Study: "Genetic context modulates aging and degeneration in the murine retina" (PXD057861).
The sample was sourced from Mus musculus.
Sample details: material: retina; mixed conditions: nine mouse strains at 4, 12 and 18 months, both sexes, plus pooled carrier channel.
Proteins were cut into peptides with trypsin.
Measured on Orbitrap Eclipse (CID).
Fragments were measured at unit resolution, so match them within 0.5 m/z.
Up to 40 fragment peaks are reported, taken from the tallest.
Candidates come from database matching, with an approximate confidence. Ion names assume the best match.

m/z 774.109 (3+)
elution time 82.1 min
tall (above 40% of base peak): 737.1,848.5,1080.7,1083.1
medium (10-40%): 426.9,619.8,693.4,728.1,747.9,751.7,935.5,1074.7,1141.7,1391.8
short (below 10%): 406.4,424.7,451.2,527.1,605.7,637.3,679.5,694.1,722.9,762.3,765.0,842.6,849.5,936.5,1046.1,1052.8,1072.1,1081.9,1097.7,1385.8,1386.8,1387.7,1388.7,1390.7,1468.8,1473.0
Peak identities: 451.2 = y_1 +K[TMTpro] | 637.3 = y_3 +GE | 751.7 = y_4 +N | 848.5 = y_5 +P | 424.7 = y_5^2 | 1468.8 = y_10 | 426.9 = b_2^2 +[TMTpro]-K[TMTpro]D | 1052.8 = b_4 +IS | 527.1 = b_4^2 | 619.8 = b_5^2 +W | 1385.8 = b_6 +F | 693.4 = b_6^2 | 1473.0 = b_7 +S | 737.1 = b_7^2 | 842.6 = b_9^2 +PN | 728.1 = b_7-H2O^2 | 935.5 = y_6 or b_11^2 | 849.5 = y_5 isotope | 1386.8 = b_6 isotope
Assignment: [TMTpro]-K[TMTpro]DISWFSPNGEK[TMTpro] (confident)
Molecular formula: C88[13C]21H169N19[15N]6O29; Monoisotopic mass: 2319.3045 Da; Explained intensity: 48%; Bonds covered: 8 of 11; Source protein: Neural cell adhesion molecule 1 (Ncam1, P13595); Residues: 50-61; Organism: Mus musculus; Observed mass: 2319.305 Da; Order taken from the database: K1-D2, I3-S4, G10-E11